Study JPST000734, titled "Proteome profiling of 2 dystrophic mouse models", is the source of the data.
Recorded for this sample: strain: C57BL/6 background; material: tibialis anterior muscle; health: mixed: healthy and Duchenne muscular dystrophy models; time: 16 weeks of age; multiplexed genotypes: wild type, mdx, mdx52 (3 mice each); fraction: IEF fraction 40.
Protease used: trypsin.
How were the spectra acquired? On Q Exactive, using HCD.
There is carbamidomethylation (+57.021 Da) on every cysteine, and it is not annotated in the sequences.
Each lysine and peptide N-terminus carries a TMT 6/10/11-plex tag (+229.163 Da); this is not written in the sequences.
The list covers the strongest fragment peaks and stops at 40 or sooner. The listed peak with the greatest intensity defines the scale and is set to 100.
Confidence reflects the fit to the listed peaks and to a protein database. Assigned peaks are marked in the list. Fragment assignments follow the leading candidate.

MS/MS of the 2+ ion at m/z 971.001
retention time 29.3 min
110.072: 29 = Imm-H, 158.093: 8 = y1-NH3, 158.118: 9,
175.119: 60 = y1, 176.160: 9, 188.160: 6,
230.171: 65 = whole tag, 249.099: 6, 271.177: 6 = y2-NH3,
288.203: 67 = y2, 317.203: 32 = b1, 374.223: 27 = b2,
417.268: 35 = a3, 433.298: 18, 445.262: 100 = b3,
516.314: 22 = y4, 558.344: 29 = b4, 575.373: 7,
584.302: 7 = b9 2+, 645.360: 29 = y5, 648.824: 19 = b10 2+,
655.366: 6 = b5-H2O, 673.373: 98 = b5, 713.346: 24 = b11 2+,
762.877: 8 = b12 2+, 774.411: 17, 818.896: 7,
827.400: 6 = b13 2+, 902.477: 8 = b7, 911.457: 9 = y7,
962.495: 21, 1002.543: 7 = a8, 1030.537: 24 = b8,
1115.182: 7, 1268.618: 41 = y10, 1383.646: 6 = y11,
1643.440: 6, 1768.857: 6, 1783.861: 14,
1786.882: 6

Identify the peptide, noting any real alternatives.
- SGAIDTQQHEEVELR (near certain)

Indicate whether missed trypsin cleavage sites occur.
No, none.

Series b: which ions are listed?
b1, b2, b3, b4, b5, b7, b8, b9, b10, b11, b12 and b13.

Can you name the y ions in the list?
y1, y2, y4, y5, y7, y10 and y11.

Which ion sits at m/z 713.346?
The ion b11 2+ accounts for m/z 713.346: the first 11 residues (SGAIDTQQHEE), charge 2+.